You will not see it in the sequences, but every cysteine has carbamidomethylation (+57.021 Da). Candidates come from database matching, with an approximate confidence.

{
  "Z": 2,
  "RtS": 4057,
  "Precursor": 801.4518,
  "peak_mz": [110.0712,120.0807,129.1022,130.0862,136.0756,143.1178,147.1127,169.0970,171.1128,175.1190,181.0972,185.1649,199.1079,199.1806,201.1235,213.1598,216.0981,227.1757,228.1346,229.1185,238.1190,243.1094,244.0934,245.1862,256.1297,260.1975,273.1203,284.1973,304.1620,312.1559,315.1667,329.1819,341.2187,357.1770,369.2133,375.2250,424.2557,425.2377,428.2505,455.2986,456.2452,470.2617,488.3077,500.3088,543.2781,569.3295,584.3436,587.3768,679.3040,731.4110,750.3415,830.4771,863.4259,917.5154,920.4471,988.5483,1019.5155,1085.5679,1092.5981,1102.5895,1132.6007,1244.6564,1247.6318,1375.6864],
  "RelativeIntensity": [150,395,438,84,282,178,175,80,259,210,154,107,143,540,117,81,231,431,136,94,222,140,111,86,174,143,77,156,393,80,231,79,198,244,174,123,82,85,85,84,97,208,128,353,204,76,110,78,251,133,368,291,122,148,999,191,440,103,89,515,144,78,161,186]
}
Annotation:
* 1102.5895 = b10
* 227.1757 = y2-H2O
* 120.0807 = imm F
* 500.3088 = y5
* 830.4771 = b7
* 357.1770 = internal QVE
* 238.1190 = internal PTG-H2O
* 988.5483 = b9
* 256.1297 = internal PTG
* 369.2133 = internal PTGL
* 284.1973 = y3-H2O
* 917.5154 = b8
* 731.4110 = b6
* 584.3436 = b5
* 1085.5679 = b10-NH3
* 456.2452 = internal VQVE
* 245.1862 = y2
* 455.2986 = b4
* 273.1203 = internal SAN
Match: KVQVEFVSANPTGLL, 99%
Mods: none
Formula: C73H120N18O22
Monoisotopic mass: 1600.8825 Da
Backbone bonds with an ion: 8 of 14
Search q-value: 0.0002
Measured neutral mass: 1600.889 Da
Residues the ladder does not order: K1-V4, P11-G13

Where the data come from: The protein sample was treated with trypsin for digestion. Measured on Orbitrap Exploris 480 (HCD).